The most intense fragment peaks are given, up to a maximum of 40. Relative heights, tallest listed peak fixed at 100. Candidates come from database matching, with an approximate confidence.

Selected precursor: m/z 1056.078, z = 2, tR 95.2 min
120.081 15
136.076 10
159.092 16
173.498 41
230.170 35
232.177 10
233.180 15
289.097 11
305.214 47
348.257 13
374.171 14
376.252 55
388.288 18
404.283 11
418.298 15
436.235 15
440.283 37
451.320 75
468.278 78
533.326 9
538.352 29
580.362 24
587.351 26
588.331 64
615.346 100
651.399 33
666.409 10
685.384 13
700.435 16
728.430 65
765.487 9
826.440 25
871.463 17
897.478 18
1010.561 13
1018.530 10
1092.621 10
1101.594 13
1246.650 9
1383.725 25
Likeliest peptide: [TMTpro]-YFLPFELAC[Carbamidomethyl]QSK[TMTpro]
Posterior probability: 99%
Modified residues: a TMTpro tag on the N-terminus, carbamidomethylation on C9 and a TMTpro tag on K12 | Elemental formula: C87[13C]14H153N17[15N]4O25S | Monoisotopic mass: 2110.1418 Da | Matched intensity: 59% | Order taken from the database: P4-E6
Fragment ions: 451.320 y1; 538.352 y2; 666.409 y3; 826.440 y4; 897.478 y5; 1010.561 y6; 1383.725 y9; 468.278 b1; 615.346 b2; 728.430 b3; 1101.594 b6; 440.283 a1; 587.351 a2; 700.435 a3; 289.097 int C[Carbamidomethyl]Q; 374.171 int PFE; 120.081 immonium F; 136.076 immonium Y; 305.214 whole tag

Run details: The origin of the sample is Rattus norvegicus. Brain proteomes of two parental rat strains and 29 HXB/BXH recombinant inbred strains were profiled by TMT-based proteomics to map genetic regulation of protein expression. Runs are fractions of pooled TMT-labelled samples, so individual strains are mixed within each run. Recorded for this sample: material: whole brain. Cleaved with trypsin. Note that the data were acquired on Orbitrap Fusion with HCD fragmentation.